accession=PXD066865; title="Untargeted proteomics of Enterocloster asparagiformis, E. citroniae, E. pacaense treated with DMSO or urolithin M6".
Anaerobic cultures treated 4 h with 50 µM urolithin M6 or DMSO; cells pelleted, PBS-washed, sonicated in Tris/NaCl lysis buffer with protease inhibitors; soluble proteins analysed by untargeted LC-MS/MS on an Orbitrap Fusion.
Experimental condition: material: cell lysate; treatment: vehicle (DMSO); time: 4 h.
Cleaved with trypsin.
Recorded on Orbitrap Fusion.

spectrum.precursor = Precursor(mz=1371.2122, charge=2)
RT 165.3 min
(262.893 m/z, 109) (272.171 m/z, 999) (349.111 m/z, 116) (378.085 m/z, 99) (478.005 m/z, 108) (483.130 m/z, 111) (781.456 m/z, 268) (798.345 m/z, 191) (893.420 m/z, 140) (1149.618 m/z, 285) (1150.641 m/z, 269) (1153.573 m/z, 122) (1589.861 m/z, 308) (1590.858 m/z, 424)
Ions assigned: 272.171 (y2), 781.456 (y7), 1149.618 (y11), 1589.861 (y15), 893.420 (b7-NH3), 798.345 (internal-PYFNFE), 1590.858 (y15 iso1)
Sequences that fit:
- QLPYFNFEIPTELPGVDPAILDPR - 60%
Precursor neutral mass: 2740.410 Da